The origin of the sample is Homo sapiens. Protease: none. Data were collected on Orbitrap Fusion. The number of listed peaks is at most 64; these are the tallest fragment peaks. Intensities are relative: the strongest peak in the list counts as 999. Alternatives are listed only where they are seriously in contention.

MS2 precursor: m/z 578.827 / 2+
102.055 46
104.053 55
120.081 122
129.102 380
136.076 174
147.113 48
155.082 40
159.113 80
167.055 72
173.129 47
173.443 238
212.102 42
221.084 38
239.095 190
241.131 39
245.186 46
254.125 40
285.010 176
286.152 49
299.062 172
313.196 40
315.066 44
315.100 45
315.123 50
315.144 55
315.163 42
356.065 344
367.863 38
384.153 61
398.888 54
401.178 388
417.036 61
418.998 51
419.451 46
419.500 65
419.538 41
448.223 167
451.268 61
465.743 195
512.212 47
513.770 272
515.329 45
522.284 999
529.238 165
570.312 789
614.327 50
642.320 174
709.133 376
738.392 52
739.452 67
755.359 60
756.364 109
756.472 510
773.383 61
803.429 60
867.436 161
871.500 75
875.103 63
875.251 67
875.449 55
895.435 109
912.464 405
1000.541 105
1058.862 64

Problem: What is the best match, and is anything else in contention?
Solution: REDQINRLI (prob. 99%)

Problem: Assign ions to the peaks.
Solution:
mz,ion
102.055,immonium E
245.186,y2
286.152,b2
384.153,b3-NH3
401.178,b3
448.223,b7-NH3++
512.212,b4-NH3
515.329,y4
529.238,b4
570.312,prec-NH3++
614.327,a5
642.320,b5
739.452,y6-NH3
756.364,b6
756.472,y6
871.500,y7
895.435,b7-NH3
912.464,b7
1000.541,y8